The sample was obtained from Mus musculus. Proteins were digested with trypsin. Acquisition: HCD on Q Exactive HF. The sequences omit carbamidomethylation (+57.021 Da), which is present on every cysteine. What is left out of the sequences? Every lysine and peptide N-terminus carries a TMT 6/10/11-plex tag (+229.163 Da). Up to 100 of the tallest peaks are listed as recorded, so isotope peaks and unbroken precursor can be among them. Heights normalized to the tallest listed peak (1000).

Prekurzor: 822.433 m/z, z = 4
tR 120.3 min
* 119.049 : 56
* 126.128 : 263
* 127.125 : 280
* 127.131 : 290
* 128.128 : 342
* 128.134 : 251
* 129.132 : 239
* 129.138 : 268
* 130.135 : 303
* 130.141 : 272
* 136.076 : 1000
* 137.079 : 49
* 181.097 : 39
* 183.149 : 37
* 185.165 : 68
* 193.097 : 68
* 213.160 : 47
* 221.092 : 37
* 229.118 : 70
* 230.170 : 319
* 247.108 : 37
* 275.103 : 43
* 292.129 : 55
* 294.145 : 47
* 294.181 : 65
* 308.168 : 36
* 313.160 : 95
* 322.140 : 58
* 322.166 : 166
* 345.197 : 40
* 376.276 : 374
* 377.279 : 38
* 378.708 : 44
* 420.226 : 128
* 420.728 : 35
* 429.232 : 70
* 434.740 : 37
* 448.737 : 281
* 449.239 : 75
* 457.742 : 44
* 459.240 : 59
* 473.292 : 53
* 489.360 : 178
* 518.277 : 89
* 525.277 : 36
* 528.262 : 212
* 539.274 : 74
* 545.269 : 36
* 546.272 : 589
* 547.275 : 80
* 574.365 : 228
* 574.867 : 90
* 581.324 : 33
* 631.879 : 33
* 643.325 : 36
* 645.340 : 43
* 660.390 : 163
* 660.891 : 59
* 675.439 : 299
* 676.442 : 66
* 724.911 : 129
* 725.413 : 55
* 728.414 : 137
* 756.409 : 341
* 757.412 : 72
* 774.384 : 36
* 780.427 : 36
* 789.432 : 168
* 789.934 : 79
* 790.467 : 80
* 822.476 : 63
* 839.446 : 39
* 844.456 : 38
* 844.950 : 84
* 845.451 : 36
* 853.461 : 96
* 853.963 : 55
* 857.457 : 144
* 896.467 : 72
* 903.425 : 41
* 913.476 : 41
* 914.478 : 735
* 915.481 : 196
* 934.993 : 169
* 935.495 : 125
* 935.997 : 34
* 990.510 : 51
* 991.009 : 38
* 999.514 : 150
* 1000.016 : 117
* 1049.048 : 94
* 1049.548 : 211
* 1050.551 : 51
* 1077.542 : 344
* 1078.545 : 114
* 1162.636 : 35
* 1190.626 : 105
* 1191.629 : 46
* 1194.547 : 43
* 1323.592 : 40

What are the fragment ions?
mz,ion
126.13,reporter
127.13,reporter
127.13,reporter
128.13,reporter
128.13,reporter
129.13,reporter
129.14,reporter
130.14,reporter
130.14,reporter
136.08,Y immonium
137.08,Y immonium isotope
185.17,int. LV-CO
193.10,int. GY-CO
213.16,int. LV
221.09,int. GY
229.12,int. VE
230.17,tag ion
292.13,int. YQ
322.14,int. TGY
345.20,b1+
376.28,y1+
377.28,y1+ isotope
459.24,b3+
473.29,int. DK
489.36,y2+
518.28,a4+
528.26,b4-H2O+
546.27,b4+
547.28,b4+ isotope
574.37,y5++
574.87,y5++ isotope
631.88,y6++
643.33,b5+
645.34,int. GDKD
660.39,y7++
660.89,y7++ isotope
675.44,y3+
676.44,y3+ isotope
724.91,y8++
725.41,y8++ isotope
728.41,a6+
756.41,b6+
757.41,b6+ isotope
780.43,y9-H2O++
789.43,y9++
789.93,y9++ isotope
790.47,y4+
839.45,b7-H2O+
844.95,y10-NH3++
845.45,y10-NH3++ isotope
853.46,y10++
853.96,y10++ isotope
857.46,b7+
896.47,b8-H2O+
914.48,b8+
915.48,b8+ isotope
934.99,y11++
935.50,y11++ isotope
936.00,y11++ 2nd isotope
990.51,y12-H2O++
991.01,y12-H2O++ isotope
999.51,y12++
1000.02,y12++ isotope
1049.05,y13++
1049.55,a9+
1050.55,a9+ isotope
1077.54,b9+
1078.55,b9+ isotope
1162.64,a10+
1190.63,b10+
1191.63,b10+ isotope

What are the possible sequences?
DGGSPITGYLVEYQEEGDKDWIK (99%)

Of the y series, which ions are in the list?
y1, y2, y3, y4, y5, y6, y7, y8, y9, y10, y11, y12 and y13.

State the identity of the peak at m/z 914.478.
m/z 914.478 = b8+; the first 8 residues (DGGSPITG), charge 1+.

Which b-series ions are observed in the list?
b1, b3, b4, b5, b6, b7, b8, b9 and b10.